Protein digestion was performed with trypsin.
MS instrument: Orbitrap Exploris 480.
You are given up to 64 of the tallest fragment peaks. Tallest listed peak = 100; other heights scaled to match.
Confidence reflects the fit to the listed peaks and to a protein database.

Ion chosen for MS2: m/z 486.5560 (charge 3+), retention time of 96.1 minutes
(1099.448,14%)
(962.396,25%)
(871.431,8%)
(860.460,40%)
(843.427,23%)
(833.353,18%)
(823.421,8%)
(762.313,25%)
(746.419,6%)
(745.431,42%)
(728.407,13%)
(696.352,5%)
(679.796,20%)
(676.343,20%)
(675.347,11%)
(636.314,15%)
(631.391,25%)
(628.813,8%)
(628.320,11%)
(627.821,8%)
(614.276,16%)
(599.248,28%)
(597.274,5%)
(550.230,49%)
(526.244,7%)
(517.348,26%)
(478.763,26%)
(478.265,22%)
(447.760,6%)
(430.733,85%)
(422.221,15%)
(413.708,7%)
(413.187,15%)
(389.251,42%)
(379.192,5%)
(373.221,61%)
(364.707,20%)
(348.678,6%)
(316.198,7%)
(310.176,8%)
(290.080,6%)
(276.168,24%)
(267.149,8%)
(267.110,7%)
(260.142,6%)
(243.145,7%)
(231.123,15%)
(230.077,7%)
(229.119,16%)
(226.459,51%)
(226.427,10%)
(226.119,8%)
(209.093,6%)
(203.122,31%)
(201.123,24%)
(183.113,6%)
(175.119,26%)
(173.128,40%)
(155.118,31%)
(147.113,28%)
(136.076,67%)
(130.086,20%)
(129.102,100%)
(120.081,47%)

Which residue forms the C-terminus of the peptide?
Lysine (K)

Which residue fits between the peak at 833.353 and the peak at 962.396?
A difference of 129.043 is observed; it matches glutamate (E), residue mass 129.043.

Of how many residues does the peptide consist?
Peptide length = 12 residues.

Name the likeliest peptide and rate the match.
VMKHEAYGECYK
Reliability: 0.99

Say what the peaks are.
{"y1-18": 129.10, "y1-17": 130.09, "imm(Y)": 136.08, "y1": 147.11, "a2": 203.12, "GEC internal": 290.08, "y2": 310.18, "b6^2": 348.68, "y3": 413.19, "b4-18": 478.27, "MKHE internal": 526.24, "y9^2": 550.23, "y5": 599.25, "y10^2": 614.28, "y11^2": 679.80, "b6": 696.35, "y6": 762.31, "y7": 833.35, "y8": 962.40, "y9": 1099.45}

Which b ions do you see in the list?
b6.

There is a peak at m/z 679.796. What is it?
At m/z 679.796: y11^2, corresponding to the last 11 residues (MKHEAYGECYK), charge 2+.

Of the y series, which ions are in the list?
y1, y2, y3, y5, y6, y7, y8, y9, y10 and y11.

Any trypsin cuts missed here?
The peptide has 1, after K3.